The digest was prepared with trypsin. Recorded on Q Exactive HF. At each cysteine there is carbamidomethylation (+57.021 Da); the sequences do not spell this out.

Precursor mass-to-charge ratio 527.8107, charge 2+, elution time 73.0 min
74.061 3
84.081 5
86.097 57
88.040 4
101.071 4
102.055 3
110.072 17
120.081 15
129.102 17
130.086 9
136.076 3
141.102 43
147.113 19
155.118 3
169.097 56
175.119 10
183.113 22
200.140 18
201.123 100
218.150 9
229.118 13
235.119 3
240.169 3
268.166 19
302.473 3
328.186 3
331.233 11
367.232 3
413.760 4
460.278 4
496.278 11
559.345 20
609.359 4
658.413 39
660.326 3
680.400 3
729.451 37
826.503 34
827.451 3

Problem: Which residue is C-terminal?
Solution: K (lysine).

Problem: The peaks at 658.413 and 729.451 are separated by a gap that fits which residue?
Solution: Difference 71.038, in line with alanine (A) (residue mass 71.037).

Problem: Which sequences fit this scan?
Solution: DLPAVVELAK
Match probability: 0.99

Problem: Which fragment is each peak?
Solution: a2 = 201.123 | Imm-L/I = 86.097 | internal PA = 169.097 | internal PA-CO = 141.102 | y6 = 658.413 | y7 = 729.451 | y8 = 826.503 | y5 = 559.345 | internal PAV = 268.166 | y1 = 147.113 | y2-H2O = 200.140 | y1-H2O = 129.102 | b2 = 229.118 | y3 = 331.233 | b5 = 496.278 | y2 = 218.150 | y1-NH3 = 130.086 | Imm-K-NH3 = 84.081 | internal PAVVEL = 609.359 | y4 = 460.278 | y8++ = 413.760 | a1 = 88.040 | internal PAVV = 367.232 | internal VVE = 328.186 | Imm-E = 102.055

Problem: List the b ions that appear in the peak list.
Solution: b2 and b5.

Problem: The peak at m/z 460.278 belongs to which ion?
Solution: m/z 460.278 is due to y4, that is, the last 4 residues (ELAK), charge 1+.

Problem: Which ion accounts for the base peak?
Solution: m/z 201.123, ion a2, the first 2 residues (DL), charge 1+, minus CO.